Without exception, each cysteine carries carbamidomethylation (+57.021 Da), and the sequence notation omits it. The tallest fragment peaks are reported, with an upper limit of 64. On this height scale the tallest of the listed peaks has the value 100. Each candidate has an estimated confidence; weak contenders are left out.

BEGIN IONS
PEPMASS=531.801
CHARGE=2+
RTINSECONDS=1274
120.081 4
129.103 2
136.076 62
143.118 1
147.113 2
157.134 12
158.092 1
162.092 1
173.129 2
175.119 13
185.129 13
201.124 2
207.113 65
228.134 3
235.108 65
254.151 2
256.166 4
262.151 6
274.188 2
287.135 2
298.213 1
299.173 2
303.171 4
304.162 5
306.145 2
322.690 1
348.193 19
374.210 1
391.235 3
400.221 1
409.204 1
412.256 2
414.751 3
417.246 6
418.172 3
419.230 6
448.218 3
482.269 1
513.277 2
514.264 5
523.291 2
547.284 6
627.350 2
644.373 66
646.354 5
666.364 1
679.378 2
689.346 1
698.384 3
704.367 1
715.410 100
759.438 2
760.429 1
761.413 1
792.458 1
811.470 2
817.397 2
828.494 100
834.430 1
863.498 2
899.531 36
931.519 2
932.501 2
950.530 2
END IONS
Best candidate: YALALNLER
Assignment confidence: confident, 99%
Mods: none
Formula: C48H79N13O14
Calculated mass: 1061.5869 Da
Share of listed intensity explained: 90%
Protein match: ATP synthase subunit alpha (atpA, Q9KNH3)
Observed mass: 1061.587 Da
Peaks accounted for:
  175.119 y1+
  304.162 y2+
  417.246 y3+
  644.373 y5+
  322.690 y5++
  715.410 y6+
  828.494 y7+
  414.751 y7++
  899.531 y8+
  235.108 b2+
  348.193 b3+
  419.230 b4+
  646.354 b6+
  759.438 b7+
  158.092 y1-NH3+
  287.135 y2-NH3+
  400.221 y3-NH3+
  513.277 y4-H2O+
  514.264 y4-NH3+
  627.350 y5-NH3+
  698.384 y6-NH3+
  811.470 y7-NH3+
  207.113 a2+
  391.235 a4+
  523.291 prec-NH3++
  157.134 internal AL-CO
  185.129 internal AL
  228.134 internal LN
  256.166 internal ALA
  298.213 internal LAL
  299.173 internal ALN
  412.256 internal LALN
  136.076 immonium Y

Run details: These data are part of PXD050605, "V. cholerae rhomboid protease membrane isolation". This one is from Vibrio cholerae O1 biovar El Tor str. N16961. Proteins were cut into peptides with trypsin. Instrument of acquisition: Orbitrap Fusion Lumos.